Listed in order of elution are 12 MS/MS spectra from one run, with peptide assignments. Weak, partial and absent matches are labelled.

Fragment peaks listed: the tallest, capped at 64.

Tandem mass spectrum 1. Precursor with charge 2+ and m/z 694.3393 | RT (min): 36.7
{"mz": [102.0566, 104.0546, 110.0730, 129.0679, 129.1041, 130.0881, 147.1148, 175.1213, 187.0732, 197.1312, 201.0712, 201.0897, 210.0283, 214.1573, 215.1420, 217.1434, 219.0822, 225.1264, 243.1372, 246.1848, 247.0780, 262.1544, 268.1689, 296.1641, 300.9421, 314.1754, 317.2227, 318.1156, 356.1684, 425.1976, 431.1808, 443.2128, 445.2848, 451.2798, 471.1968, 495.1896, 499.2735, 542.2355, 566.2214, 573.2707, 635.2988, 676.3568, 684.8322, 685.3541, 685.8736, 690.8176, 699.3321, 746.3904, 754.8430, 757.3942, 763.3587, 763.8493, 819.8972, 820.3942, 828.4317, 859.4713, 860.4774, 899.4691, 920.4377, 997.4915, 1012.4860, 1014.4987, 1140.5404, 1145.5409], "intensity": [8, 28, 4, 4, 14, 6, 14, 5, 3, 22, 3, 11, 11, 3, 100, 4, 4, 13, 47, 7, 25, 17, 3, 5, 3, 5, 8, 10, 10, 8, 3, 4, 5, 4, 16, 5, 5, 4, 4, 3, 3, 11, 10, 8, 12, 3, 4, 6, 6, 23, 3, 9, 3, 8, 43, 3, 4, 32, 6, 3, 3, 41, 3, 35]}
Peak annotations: 147.1148 y1 +K, 246.1848 y2 +V, 317.2227 y3 +A, 445.2848 y5 +GA, 757.3942 y8 +NN[Ammonia-loss]T, 828.4317 y9 +A, 899.4691 y10 +A, 1014.4987 y11 +D, 1145.5409 y12 +M, 573.2707 y12 2+, 243.1372 b2 +EI, 129.1041 y1-H2O, 130.0881 y1-NH3, 225.1264 b2-H2O, 356.1684 b3-H2O, 471.1968 b4-H2O, 542.2355 b5-H2O, 102.0566 a1, 215.1420 a2, 129.0679 int(GA), 187.0732 int(DA), 219.0822 int(MD-CO), 247.0780 int(MD), 318.1156 int(MDA), 104.0546 immonium M
Rank 1: EIMDAANN[Ammonia-loss]TGAAVK
Match confidence: doubtful, 35%
Close rivals: EIMDAAN[Ammonia-loss]NTGAAVK, doubtful, 35%
The fragments leave the site open.

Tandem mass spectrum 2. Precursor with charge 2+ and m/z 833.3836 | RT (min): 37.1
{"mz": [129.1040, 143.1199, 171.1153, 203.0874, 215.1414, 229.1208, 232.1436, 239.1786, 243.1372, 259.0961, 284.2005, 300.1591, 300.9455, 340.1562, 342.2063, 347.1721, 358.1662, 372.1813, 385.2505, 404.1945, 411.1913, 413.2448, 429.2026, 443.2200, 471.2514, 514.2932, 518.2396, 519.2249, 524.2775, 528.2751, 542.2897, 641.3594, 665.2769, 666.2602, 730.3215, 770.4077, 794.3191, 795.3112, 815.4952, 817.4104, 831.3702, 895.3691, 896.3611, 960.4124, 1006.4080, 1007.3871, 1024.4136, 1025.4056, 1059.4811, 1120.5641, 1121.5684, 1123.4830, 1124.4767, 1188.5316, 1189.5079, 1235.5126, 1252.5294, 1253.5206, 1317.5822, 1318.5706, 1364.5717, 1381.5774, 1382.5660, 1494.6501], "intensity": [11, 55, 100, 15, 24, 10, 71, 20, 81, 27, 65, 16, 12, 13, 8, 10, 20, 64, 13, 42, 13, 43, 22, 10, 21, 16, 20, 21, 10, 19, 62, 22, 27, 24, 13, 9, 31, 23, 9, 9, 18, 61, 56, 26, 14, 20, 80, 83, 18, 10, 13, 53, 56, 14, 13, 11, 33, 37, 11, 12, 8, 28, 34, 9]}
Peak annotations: 232.1436 y2 +GR, 347.1721 y3 +D, 404.1945 y4 +G, 518.2396 y5 +N, 665.2769 y6 +M[Oxidation], 794.3191 y7 +E, 895.3691 y8 +T, 1024.4136 y9 +E, 1123.4830 y10 +V, 1252.5294 y11 +E, 1381.5774 y12 +E, 1494.6501 y13 +I, 171.1153 b2 +AV, 284.2005 b3 +I, 413.2448 b4 +E, 542.2897 b5 +E, 641.3594 b6 +V, 770.4077 b7 +E, 730.3215 y7-CH4SO, 831.3702 y8-CH4SO, 960.4124 y9-CH4SO, 1006.4080 y9-H2O, 1007.3871 y9-NH3, 1059.4811 y10-CH4SO, 1188.5316 y11-CH4SO, 1235.5126 y11-NH3, 1317.5822 y12-CH4SO, 524.2775 b5-H2O, 143.1199 a2, 385.2505 a4, 514.2932 a5, 215.1414 int(IE-CO), 229.1208 int(EV), 243.1372 int(IE), 259.0961 int(EE), 340.1562 int(EEV-H2O), 342.2063 int(VIE), 358.1662 int(EEV), 372.1813 int(IEE), 471.2514 int(VIEE), 1124.4767 y10 isotope
Rank 1: AVIEEVETEM[Oxidation]NGDGR with an M+1 precursor
Match confidence: fairly confident, 95%
Monoisotopic mass: 1663.7359 Da | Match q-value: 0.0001 | Source protein: Phosphoglucosamine mutase (glmM, A0A2R7ZWE5) | Order not shown by the fragments: A1-V2, G14-R15

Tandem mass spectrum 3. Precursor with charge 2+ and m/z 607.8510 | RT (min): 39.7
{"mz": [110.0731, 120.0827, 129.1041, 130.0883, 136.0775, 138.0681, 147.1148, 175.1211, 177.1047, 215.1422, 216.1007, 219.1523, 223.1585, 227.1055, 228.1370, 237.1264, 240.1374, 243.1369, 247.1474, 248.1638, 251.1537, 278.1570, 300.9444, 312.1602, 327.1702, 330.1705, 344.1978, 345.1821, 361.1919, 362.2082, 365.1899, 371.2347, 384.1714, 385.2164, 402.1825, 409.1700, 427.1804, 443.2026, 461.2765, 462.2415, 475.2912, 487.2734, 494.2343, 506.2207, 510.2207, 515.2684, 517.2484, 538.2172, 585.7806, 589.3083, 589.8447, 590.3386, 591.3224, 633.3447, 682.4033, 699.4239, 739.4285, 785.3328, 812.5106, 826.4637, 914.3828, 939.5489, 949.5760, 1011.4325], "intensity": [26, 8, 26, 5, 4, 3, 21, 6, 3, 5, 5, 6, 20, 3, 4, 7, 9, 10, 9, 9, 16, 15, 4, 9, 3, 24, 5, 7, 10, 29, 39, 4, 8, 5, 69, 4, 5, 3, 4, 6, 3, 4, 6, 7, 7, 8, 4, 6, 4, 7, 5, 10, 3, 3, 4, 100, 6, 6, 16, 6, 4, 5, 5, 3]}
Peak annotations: 175.1211 y1 +R, 699.4239 y6, 812.5106 y7 +I, 949.5760 y8 +H, 475.2912 y8 2+, 402.1825 b3 +TYH, 515.2684 b4 +I, 682.4033 y6-NH3, 384.1714 b3-H2O, 237.1264 a2, 487.2734 a4, 110.0731 immonium H, 136.0775 immonium Y
Rank 1: TYHIPVTINR with an M+1 precursor
Match confidence: tentative, 60%

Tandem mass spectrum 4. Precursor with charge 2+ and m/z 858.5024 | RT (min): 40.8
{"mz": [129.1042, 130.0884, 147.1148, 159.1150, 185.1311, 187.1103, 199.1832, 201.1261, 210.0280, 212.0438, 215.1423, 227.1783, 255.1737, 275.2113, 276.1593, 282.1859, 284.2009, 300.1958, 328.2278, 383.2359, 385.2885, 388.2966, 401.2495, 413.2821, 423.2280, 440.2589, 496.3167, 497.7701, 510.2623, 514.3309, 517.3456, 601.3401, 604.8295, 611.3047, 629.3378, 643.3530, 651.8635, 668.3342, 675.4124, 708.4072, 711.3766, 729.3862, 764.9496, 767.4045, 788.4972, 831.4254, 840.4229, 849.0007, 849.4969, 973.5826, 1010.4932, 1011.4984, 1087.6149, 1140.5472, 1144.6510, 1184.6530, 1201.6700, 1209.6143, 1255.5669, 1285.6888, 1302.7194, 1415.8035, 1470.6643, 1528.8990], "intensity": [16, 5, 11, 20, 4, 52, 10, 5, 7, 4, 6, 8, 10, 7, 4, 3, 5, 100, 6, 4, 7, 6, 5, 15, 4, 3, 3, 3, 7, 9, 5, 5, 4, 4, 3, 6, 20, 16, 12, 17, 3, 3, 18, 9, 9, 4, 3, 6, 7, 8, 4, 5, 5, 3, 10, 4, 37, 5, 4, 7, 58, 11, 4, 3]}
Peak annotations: 147.1148 y1 +K, 275.2113 y2 +K, 388.2966 y3 +L, 517.3456 y4 +E, 675.4124 y6 +GT, 788.4972 y7 +L, 973.5826 y9 +GQ, 1144.6510 y11 +GN, 1201.6700 y12 +G, 601.3401 y12 2+, 1302.7194 y13 +T, 651.8635 y13 2+, 1415.8035 y14 +I, 708.4072 y14 2+, 1528.8990 y15 +L, 764.9496 y15 2+, 187.1103 b2 +SV, 300.1958 b3 +L, 413.2821 b4 +I, 514.3309 b5 +T, 129.1042 y1-H2O, 130.0884 y1-NH3, 1184.6530 y12-NH3, 1285.6888 y13-NH3, 643.3530 y13-NH3 2+, 282.1859 b3-H2O, 496.3167 b5-H2O, 159.1150 a2, 385.2885 a4, 849.0007 parent-H2O 2+, 199.1832 int(LI-CO), 215.1423 int(IT), 227.1783 int(LI), 328.2278 int(LIT), 849.4969 parent-H2O 2+ isotope
Rank 1: SVLITGGNGQLGTELKK with an M+1 precursor
Match confidence: confident, 99%
Monoisotopic mass: 1713.9625 Da | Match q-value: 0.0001 | Source protein: dTDP-4-dehydrorhamnose reductase (rfbD, A0A2R7ZYF1) | Order not shown by the fragments: S1-V2, G7-N8, G9-Q10, G12-T13

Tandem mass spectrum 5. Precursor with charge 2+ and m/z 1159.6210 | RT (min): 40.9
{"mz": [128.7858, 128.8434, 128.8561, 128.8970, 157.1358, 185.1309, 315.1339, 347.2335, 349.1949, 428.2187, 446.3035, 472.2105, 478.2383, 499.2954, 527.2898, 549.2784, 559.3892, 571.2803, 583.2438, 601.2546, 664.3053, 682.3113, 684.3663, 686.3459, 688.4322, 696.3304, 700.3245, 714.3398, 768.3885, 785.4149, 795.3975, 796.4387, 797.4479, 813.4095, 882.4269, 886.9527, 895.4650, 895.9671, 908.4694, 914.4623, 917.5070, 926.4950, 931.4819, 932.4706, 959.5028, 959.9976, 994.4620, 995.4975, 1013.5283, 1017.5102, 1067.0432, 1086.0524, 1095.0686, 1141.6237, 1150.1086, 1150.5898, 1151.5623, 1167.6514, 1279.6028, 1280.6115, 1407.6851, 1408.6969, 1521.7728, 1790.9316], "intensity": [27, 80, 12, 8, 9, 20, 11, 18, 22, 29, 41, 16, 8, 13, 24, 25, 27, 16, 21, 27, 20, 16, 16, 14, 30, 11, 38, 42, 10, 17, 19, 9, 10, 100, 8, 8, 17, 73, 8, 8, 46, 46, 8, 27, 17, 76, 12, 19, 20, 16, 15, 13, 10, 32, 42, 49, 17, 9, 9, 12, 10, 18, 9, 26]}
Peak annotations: 349.1949 y3 +AMK, 478.2383 y4 +E, 549.2784 y5 +A, 664.3053 y6 +D, 994.4620 y9 +SKD, 1279.6028 y12 +EGV, 1407.6851 y13 +K, 895.4650 y17 2+, 959.5028 y19 2+ +GA, 185.1309 b2 +AL, 527.2898 b6, 886.9527 y17-NH3 2+, 157.1358 a2, 499.2954 a6, 895.9671 y17 2+ isotope, 959.9976 y19 2+ isotope, 1280.6115 y12 isotope, 1408.6969 y13 isotope
Rank 1: ALVDGAPTAIKEGVSKDDAEAMK with an M+2 precursor
Match confidence: tentative, 45%
Close rivals: ALVDGAPTALKEGVSKDDAEAMK with an M+2 precursor, tentative, 45%
These differ only by I and L, which have the same mass.

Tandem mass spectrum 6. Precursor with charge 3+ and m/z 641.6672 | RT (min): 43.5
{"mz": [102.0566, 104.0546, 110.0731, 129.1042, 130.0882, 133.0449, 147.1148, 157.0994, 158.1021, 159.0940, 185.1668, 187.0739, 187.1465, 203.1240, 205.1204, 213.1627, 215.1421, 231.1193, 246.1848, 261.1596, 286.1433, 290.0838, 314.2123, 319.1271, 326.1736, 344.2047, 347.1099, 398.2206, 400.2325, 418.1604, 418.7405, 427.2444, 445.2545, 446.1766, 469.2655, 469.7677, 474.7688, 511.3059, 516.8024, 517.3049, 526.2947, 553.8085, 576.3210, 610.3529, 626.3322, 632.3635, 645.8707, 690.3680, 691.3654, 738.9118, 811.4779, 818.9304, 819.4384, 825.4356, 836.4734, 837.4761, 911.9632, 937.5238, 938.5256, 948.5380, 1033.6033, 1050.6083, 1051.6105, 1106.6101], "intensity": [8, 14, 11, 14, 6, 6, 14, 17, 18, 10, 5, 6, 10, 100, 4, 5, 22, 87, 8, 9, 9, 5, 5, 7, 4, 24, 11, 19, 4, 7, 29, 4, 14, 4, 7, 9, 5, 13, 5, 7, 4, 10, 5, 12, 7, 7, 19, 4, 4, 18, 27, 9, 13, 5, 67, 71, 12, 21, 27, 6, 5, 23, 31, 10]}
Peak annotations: 147.1148 y1 +K, 246.1848 y2 +V, 811.4779 y8, 948.5380 y9 +H, 474.7688 y9 2+, 1106.6101 y11 +SA, 553.8085 y11 2+, 610.3529 y12 2+ +I, 645.8707 y13 2+ +A, 738.9118 y14 2+ +W, 818.9304 y15 2+ +C[Carbamidomethyl], 911.9632 y17 2+ +GE, 157.0994 b2 +VG, 286.1433 b3 +E, 446.1766 b4 +C[Carbamidomethyl], 130.0882 y1-NH3, 215.1421 y4-NH3 2+, 129.1042 a2, 418.1604 int(C[Carbamidomethyl]WA), 102.0566 immonium E, 110.0731 immonium H, 133.0449 immonium C(cam), 159.0940 immonium W, 819.4384 y15 2+ isotope
Rank 1: VGEC[Carbamidomethyl]WAISAHPNGPSIVK with an M+1 precursor
Match confidence: confident, 99%
Monoisotopic mass: 1920.9516 Da | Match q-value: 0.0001 | Source protein: Mannose-6-phosphate isomerase (manA, A0AAW8R8Z0) | Order not shown by the fragments: S8-A9, P11-I16

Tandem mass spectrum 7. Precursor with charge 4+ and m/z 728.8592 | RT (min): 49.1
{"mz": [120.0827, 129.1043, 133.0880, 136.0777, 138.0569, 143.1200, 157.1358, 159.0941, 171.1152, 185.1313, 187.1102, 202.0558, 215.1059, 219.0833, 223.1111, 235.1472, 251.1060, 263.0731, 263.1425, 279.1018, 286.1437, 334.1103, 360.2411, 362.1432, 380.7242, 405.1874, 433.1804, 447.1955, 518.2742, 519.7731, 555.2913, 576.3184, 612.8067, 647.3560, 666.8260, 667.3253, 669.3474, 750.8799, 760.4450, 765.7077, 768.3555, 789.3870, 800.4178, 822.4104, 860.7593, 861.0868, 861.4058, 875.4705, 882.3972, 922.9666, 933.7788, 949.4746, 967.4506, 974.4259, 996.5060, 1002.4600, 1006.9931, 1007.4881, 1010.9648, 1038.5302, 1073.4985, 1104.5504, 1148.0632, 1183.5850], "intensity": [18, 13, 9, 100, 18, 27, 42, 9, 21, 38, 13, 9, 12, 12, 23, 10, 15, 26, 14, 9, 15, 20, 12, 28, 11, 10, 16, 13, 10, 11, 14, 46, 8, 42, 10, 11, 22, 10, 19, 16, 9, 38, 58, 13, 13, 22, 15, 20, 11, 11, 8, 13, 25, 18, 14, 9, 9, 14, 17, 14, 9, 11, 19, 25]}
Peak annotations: 360.2411 y3 +GRK, 576.3184 y5 +SE, 647.3560 y6 +A, 760.4450 y7 +L, 380.7242 y7 2+, 875.4705 y8 +D, 1038.5302 y9 +Y, 519.7731 y9 2+, 922.9666 y16 2+, 996.5060 y17 2+ +F, 1104.5504 y19 2+ +SE, 1148.0632 y20 2+ +S, 765.7077 y20 3+, 1183.5850 y21 2+ +A, 789.3870 y21 3+, 822.4104 y22 3+ +V, 860.7593 y23 3+ +D, 185.1313 b2 +IA, 447.1955 b4 +M[Oxidation]D, 129.1043 y1-H2O, 157.1358 a2, 143.1200 int(VA-CO), 171.1152 int(VA), 187.1102 int(DV-CO), 215.1059 int(DV), 219.0833 int(AM[Oxidation]), 251.1060 int(YD-CO), 263.0731 int(M[Oxidation]D), 279.1018 int(YD), 286.1437 int(DVA), 334.1103 int(AM[Oxidation]D), 362.1432 int(M[Oxidation]DV), 433.1804 int(AM[Oxidation]DV), 120.0827 immonium F, 136.0777 immonium Y, 861.0868 y23 3+ isotope
Rank 1: IAM[Oxidation]DVASSEFYDKETGLYDLASEGRK with an M+1 precursor
Match confidence: fairly confident, 90%
Monoisotopic mass: 2910.3593 Da | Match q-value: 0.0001 | Source protein: Enolase (eno, A0A2R7ZY60) | Order not shown by the fragments: I1-A2, S8-E9, Y11-L17, S22-E23, G24-K26

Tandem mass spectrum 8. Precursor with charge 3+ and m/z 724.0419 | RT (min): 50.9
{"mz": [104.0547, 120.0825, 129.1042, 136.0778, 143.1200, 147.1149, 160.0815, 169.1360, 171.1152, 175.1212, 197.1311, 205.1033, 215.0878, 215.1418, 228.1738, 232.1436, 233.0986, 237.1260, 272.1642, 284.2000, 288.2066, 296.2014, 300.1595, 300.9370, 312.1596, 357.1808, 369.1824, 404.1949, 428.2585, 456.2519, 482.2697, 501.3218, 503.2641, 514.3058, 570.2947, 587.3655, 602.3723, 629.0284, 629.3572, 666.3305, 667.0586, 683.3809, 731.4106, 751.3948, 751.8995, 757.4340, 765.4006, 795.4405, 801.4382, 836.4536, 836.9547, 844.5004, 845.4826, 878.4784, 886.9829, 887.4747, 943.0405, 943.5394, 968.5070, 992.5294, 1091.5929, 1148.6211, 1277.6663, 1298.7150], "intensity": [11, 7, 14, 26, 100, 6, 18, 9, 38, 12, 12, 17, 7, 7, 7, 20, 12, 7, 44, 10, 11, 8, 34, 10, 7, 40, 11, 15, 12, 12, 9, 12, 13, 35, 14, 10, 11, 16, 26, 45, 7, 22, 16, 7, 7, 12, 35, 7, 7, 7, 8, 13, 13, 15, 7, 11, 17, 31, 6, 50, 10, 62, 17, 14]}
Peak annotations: 175.1212 y1 +R, 288.2066 y2 +I, 514.3058 y4 +PE, 757.4340 y6 +KD, 751.3948 y12 2+, 836.4536 y14 2+ +AV, 886.9829 y15 2+ +T, 968.5070 y16 2+ +Y, 233.0986 b2 +MT, 215.0878 b2-H2O, 205.1033 a2, 104.0547 immonium M, 136.0778 immonium Y, 751.8995 y12 2+ isotope, 836.9547 y14 2+ isotope
Rank 1: MTYTAVNQILM[Oxidation]EKDPEIR with an M+2 precursor
Match confidence: fairly confident, 90%
Monoisotopic mass: 2167.0653 Da | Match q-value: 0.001 | Source protein: Ribonuclease R (rnr, A0A5F0MHQ2) | Order not shown by the fragments: M1-T2, A5-V6, N7-E12, K13-D14, P15-E16

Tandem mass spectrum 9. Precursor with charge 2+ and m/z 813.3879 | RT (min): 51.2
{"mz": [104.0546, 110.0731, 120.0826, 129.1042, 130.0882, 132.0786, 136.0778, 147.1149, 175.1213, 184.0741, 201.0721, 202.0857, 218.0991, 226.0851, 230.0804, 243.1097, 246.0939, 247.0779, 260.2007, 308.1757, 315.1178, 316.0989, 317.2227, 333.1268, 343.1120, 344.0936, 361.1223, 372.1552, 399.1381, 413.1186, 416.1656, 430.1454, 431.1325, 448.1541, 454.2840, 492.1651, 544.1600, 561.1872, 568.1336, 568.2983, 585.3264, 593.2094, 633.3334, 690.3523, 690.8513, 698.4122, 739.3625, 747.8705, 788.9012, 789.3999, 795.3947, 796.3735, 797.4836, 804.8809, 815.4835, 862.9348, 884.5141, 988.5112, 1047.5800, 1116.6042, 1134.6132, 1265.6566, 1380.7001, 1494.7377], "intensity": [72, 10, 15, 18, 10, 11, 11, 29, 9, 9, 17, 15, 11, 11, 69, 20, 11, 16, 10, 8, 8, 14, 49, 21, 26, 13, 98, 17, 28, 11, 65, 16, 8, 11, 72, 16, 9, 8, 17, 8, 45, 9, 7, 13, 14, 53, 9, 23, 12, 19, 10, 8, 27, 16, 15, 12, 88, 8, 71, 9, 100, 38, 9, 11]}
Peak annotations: 147.1149 y1 +K, 260.2007 y2 +L, 317.2227 y3 +G, 454.2840 y4 +H, 585.3264 y5 +M, 698.4122 y6 +L, 797.4836 y7 +V, 884.5141 y8 +S, 1047.5800 y9 +Y, 1134.6132 y10 +S, 1265.6566 y11 +M, 633.3334 y11 2+, 690.3523 y12 2+ +N, 1494.7377 y13 +N[Deamidated], 747.8705 y13 2+, 247.0779 b2 +MN[Deamidated], 361.1223 b3 +N, 492.1651 b4 +M, 129.1042 y1-H2O, 130.0882 y1-NH3, 568.2983 y5-NH3, 1116.6042 y10-H2O, 343.1120 b3-H2O, 344.0936 b3-NH3, 561.1872 b5-H2O, 333.1268 a3, 804.8809 parent-NH3 2+, 202.0857 int(N[Deamidated]N-CO), 218.0991 int(NM-CO), 230.0804 int(N[Deamidated]N), 246.0939 int(NM), 308.1757 int(HGL), 448.1541 int(N[Deamidated]NMS), 104.0546 immonium M, 110.0731 immonium H, 136.0778 immonium Y, 690.8513 y12 2+ isotope
Rank 1: MN[Deamidated]NMSYSVLMHGLK
Match confidence: leaning, 70%
Close rivals: MNN[Deamidated]MSYSVLMHGLK, doubtful, 25%
The fragments leave the site open.

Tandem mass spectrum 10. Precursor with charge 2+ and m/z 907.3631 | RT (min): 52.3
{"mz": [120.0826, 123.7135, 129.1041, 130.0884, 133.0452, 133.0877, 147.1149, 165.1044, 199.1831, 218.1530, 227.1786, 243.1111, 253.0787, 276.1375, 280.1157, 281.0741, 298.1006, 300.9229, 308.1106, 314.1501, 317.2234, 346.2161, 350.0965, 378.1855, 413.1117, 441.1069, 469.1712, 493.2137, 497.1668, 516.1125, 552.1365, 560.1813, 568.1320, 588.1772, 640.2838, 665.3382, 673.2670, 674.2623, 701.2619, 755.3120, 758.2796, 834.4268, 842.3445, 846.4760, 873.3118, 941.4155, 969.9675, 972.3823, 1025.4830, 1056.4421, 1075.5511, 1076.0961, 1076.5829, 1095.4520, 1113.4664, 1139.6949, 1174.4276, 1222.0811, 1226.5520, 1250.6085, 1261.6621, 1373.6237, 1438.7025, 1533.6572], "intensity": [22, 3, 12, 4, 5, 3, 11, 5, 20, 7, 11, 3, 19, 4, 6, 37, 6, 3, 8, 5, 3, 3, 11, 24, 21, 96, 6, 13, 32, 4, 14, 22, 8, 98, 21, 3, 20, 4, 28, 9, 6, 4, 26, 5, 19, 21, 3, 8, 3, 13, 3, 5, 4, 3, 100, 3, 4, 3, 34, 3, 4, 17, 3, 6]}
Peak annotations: 147.1149 y1 +K, 218.1530 y2 +A, 378.1855 y3 +C[Carbamidomethyl], 493.2137 y4 +D, 640.2838 y5 +F, 755.3120 y6 +D, 842.3445 y7 +S, 941.4155 y8 +V, 1056.4421 y9 +D, 1113.4664 y10 +G, 1226.5520 y11 +I, 1373.6237 y12 +F, 1533.6572 y13 +C[Carbamidomethyl], 281.0741 b2 +C[Pyro-carbamidomethyl]H, 441.1069 b3 +C[Carbamidomethyl], 588.1772 b4 +F, 701.2619 b5 +I, 758.2796 b6 +G, 873.3118 b7 +D, 972.3823 b8 +V, 129.1041 y1-H2O, 130.0884 y1-NH3, 1095.4520 y10-H2O, 253.0787 a2, 413.1117 a3, 560.1813 a4, 673.2670 a5, 280.1157 int(C[Carbamidomethyl]F-CO), 298.1006 int(HC[Carbamidomethyl]), 308.1106 int(C[Carbamidomethyl]F), 120.0826 immonium F, 133.0452 immonium C(cam)
Rank 1: C[Pyro-carbamidomethyl]HC[Carbamidomethyl]FIGDVSDFDC[Carbamidomethyl]AK
Match confidence: leaning, 75%

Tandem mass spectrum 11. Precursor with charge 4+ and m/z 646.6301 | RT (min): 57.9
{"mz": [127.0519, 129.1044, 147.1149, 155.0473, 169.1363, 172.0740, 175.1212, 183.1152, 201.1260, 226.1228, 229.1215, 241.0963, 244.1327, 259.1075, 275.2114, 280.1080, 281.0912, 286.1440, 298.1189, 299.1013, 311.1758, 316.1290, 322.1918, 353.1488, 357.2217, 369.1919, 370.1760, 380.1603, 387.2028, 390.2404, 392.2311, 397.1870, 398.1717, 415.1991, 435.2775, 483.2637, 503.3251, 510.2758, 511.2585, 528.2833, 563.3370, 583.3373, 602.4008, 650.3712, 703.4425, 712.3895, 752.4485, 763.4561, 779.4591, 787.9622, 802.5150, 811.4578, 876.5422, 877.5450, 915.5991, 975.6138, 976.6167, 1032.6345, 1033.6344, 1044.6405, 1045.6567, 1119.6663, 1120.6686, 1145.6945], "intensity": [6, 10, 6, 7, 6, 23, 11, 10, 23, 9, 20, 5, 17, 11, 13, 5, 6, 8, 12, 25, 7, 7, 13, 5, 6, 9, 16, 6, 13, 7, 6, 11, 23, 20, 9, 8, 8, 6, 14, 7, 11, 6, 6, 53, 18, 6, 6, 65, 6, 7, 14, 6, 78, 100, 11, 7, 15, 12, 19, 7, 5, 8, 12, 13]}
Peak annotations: 147.1149 y1 +K, 275.2114 y2 +K, 390.2404 y3 +D, 503.3251 y4 +L, 602.4008 y5 +V, 703.4425 y6 +T, 802.5150 y7 +V, 915.5991 y8 +L, 1044.6405 y9 +E, 1145.6945 y10 +T, 752.4485 y14 2+, 787.9622 y15 2+ +A, 229.1215 b2 +LD, 286.1440 b3 +G, 712.3895 b7, 811.4578 b8 +V, 129.1044 y1-H2O, 201.1260 a2
Rank 1: LDGAAQRVPVATGSLTELVTVLDKK with an M+2 precursor
Match confidence: confident, 99%
Monoisotopic mass: 2580.4487 Da | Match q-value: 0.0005 | Source protein: Glyceraldehyde-3-phosphate dehydrogenase (gap, A0A2R7ZY66) | Order not shown by the fragments: L1-D2, A4-R7, P9-V10, T12-L15

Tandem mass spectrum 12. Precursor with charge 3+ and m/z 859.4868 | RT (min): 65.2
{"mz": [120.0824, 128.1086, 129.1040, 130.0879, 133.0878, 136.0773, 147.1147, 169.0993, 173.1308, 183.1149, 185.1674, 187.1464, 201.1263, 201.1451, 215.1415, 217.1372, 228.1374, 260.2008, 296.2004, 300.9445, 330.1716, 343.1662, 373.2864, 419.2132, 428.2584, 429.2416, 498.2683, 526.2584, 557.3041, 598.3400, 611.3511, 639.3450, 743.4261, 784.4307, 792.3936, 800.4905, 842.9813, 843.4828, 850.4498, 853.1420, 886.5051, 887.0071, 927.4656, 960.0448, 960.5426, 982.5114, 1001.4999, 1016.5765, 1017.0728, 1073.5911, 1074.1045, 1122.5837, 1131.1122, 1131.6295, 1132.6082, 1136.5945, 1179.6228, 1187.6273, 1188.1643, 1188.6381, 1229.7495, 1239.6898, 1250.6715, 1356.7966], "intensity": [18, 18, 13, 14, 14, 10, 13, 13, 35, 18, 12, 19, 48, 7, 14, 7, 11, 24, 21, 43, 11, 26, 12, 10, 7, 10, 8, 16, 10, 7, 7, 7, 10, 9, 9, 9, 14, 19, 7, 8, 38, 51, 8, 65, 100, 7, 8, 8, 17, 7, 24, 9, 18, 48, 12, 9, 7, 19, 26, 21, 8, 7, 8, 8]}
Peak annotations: 147.1147 y1 +K, 260.2008 y2 +I, 373.2864 y3 +I, 187.1464 y3 2+, 800.4905 y7, 1356.7966 y12, 842.9813 y15 2+ +SLQ, 886.5051 y16 2+ +S, 960.0448 y17 2+ +F, 1016.5765 y18 2+ +L, 1073.5911 y19 2+ +N, 1131.1122 y20 2+ +D, 201.1263 b2 +VT, 429.2416 b4 +LD, 129.1040 y1-H2O, 130.0879 y1-NH3, 1122.5837 y20-NH3 2+, 183.1149 b2-H2O, 296.2004 b3-H2O, 526.2584 b5-NH3, 639.3450 b6-NH3, 173.1308 a2, 853.1420 parent-NH3 3+, 215.1415 int(TL), 228.1374 int(NL), 330.1716 int(TLD), 343.1662 int(LDN), 428.2584 int(GELK), 120.0824 immonium F, 843.4828 y15 2+ isotope, 887.0071 y16 2+ isotope, 960.5426 y17 2+ isotope, 1017.0728 y18 2+ isotope
Rank 1: VTLDNLFSSLQEGELKDVNVIIK with an M+2 precursor
Match confidence: fairly confident, 90%
Close rivals: VTLDNLFSSLQ[Deamidated]EGELKDVNVIIK with an M+1 precursor, doubtful, 5%
A deamidated peptide is hard to tell from a heavier isotope of the unmodified one.
Monoisotopic mass: 2573.3952 Da | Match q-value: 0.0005 | Source protein: Translation initiation factor IF-2 (infB, A0A5F0MBC6) | Order not shown by the fragments: V1-T2, S9-Q11, E12-K16, D17-V20

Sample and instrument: The sample: material: bacterial cells; medium: meat simulation medium; time: exponential growth phase. The protease used was trypsin. Data were collected with HCD fragmentation on Q Exactive HF-X.